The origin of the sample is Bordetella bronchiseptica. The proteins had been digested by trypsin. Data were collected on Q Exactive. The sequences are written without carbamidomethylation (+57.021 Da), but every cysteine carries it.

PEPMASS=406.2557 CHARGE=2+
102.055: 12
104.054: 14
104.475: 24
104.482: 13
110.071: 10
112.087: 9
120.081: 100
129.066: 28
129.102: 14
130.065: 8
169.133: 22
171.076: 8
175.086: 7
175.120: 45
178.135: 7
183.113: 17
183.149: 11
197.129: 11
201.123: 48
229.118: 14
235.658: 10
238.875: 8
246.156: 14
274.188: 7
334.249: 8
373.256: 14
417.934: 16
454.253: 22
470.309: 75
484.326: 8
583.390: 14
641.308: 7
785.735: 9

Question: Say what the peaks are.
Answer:
y1 +R 175.120
y2 +V 274.188
y3 +V 373.256
y4 +P 470.309
y4++ 235.658
y5 +L 583.390
b2 +EV 229.118
a1 102.055
a2 201.123
imm(R-NH3) 112.087

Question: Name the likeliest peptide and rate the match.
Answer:
* EVLPVVR | confident

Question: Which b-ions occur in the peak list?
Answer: b2.

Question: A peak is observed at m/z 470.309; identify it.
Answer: The signal at m/z 470.309 corresponds to y4, namely the last 4 residues (PVVR), charge 1+.

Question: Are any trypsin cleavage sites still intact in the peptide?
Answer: Missed cleavages: none.